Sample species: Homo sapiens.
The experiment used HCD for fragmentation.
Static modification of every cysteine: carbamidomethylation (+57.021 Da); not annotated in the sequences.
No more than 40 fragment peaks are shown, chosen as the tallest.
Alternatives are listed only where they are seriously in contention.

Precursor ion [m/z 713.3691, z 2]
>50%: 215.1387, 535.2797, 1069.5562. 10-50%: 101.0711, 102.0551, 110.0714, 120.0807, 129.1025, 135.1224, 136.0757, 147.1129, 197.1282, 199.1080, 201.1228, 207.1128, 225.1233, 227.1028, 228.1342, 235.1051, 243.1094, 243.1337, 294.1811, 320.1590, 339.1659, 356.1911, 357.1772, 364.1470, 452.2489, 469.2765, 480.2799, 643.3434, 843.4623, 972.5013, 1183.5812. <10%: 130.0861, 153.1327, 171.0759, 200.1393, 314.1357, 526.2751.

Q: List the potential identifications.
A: ELNPESIYSVFK, 99%

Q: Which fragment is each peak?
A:
| m/z | ion |
|---|---|
| 102.0551 | a1 |
| 120.0807 | Imm-F |
| 129.1025 | y1-H2O |
| 130.0861 | y1-NH3 |
| 136.0757 | Imm-Y |
| 147.1129 | y1 |
| 199.1080 | int(PE-CO) |
| 200.1393 | int(LN-CO) |
| 201.1228 | int(SI) |
| 215.1387 | a2 |
| 225.1233 | b2-H2O |
| 227.1028 | int(PE) |
| 228.1342 | int(LN) |
| 243.1337 | b2 |
| 294.1811 | y2 |
| 314.1357 | int(PES) |
| 339.1659 | b3-H2O |
| 357.1772 | b3 |
| 480.2799 | y4 |
| 526.2751 | y9-H2O 2+ |
| 535.2797 | y9 2+ |
| 643.3434 | y5 |
| 843.4623 | y7 |
| 972.5013 | y8 |
| 1069.5562 | y9 |

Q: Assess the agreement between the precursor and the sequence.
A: Expected m/z 713.3666; deviation +3.4 ppm.